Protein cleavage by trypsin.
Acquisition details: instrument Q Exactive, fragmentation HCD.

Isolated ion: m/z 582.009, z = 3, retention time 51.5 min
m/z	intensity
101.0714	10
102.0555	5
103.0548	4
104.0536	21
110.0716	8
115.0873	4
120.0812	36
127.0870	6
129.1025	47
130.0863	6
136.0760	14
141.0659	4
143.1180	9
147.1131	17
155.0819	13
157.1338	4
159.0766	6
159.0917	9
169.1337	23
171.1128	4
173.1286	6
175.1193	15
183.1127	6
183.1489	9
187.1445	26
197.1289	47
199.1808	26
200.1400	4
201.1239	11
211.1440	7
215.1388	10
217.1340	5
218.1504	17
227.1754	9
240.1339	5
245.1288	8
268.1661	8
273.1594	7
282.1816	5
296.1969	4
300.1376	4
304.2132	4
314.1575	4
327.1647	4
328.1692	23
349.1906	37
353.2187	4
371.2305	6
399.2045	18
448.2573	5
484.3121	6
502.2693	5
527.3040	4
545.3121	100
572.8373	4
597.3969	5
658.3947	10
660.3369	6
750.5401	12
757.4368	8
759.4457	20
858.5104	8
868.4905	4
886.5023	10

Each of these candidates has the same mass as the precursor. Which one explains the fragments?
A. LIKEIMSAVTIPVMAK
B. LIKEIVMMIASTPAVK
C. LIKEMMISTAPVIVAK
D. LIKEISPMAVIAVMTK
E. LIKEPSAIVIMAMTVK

A, LIKEIMSAVTIPVMAK. How many b and y ions does each candidate match? 13 for A, 4 for B, 4 for C, 4 for D and 3 for E.

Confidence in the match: 99%
Peak labels:
- 147.1131: y1
- 218.1504: y2
- 349.1906: y3
- 448.2573: y4
- 545.3121: y5
- 273.1594: y5 2+
- 658.3947: y6
- 759.4457: y7
- 858.5104: y8
- 227.1754: b2
- 484.3121: b4
- 597.3969: b5
- 886.5023: b8
- 129.1025: y1-H2O
- 130.0863: y1-NH3
- 200.1400: y2-H2O
- 201.1239: y2-NH3
- 169.1337: b3-H2O 2+
- 868.4905: b8-H2O
- 199.1808: a2
- 141.0659: internal SA-H2O
- 143.1180: internal AV-CO
- 159.0766: internal SA
- 171.1128: internal AV
- 183.1489: internal IP-CO
- 187.1445: internal TI-CO
- 197.1289: internal PV
- 211.1440: internal IP
- 215.1388: internal TI
- 328.1692: internal PVM
- 353.2187: internal IKE-H2O
- 371.2305: internal IKE
- 399.2045: internal PVMA
- 502.2693: internal KEIM
- 102.0555: imm(E)
- 104.0536: imm(M)